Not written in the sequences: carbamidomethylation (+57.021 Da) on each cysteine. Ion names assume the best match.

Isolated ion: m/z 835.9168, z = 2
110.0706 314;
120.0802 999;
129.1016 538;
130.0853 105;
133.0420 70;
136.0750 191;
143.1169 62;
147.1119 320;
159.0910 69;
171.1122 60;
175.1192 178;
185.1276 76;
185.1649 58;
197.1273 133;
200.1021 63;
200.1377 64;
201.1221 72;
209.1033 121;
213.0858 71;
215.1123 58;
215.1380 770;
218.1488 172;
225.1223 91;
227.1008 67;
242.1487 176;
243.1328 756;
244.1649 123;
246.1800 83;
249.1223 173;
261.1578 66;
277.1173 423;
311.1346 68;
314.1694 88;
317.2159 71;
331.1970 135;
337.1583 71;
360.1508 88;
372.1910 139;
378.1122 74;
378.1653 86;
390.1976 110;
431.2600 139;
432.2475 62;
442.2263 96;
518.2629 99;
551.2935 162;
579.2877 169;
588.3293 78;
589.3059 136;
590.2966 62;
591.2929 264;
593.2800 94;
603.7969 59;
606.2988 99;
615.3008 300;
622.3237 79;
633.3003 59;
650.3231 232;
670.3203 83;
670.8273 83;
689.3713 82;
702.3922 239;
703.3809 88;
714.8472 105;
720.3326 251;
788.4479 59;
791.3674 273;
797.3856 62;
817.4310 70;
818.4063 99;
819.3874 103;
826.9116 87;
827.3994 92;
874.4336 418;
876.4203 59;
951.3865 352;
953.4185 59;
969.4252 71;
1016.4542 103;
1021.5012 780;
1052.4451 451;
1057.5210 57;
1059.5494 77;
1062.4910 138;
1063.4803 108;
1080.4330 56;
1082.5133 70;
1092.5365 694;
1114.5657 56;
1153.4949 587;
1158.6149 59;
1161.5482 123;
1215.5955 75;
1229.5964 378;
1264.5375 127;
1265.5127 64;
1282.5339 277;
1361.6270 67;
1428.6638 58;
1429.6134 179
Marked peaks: 175.12 y1 +R, 518.26 y6, 589.31 y7 +A, 702.39 y8 +I, 874.43 y10 +GD, 1021.50 y11 +F, 1092.54 y12 +A, 1229.60 y13 +H, 615.30 y13 2+, 714.85 y15 2+ +AQ, 243.13 b2 +LE, 314.17 b3 +A, 442.23 b4 +Q, 579.29 b5 +H, 650.32 b6 +A, 797.39 b7 +F, 969.43 b9 +GD, 1082.51 b10 +I, 215.11 y2-NH3, 606.30 y13-H2O 2+, 670.32 y14-H2O 2+, 670.83 y14-NH3 2+, 225.12 b2-H2O, 633.30 b6-NH3, 215.14 a2, 551.29 a5, 622.32 a6, 826.91 p-H2O 2+, 827.40 p-NH3 2+, 185.13 int(IA), 200.10 int(AQ), 209.10 int(HA), 242.15 int(IAG), 337.16 int(AQH), 110.07 immonium H, 120.08 immonium F
Candidate sequences:
1) LEAQHAFGDIAGTGAGR (99%)
Molecular formula: C71H111N23O24
Explained intensity: 49%
Bond coverage: 10 of 16
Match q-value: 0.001
Observed mass: 1669.819 Da
Order taken from the database: L1-E2, G8-D9, G12-G16

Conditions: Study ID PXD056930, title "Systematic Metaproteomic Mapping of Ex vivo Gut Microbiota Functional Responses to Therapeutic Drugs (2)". Ex vivo fecal microbiota cultured with drugs; proteins trypsin-digested; label-free nanoLC-MS/MS on C18 tip column, 1 h gradient, Orbitrap Exploris 480, DDA top-15 HCD. Recorded for this sample: organism: human gut metagenome; material: feces (ex vivo cultured gut microbiota). The sample was digested using trypsin. Data were collected with HCD fragmentation on Orbitrap Exploris 480.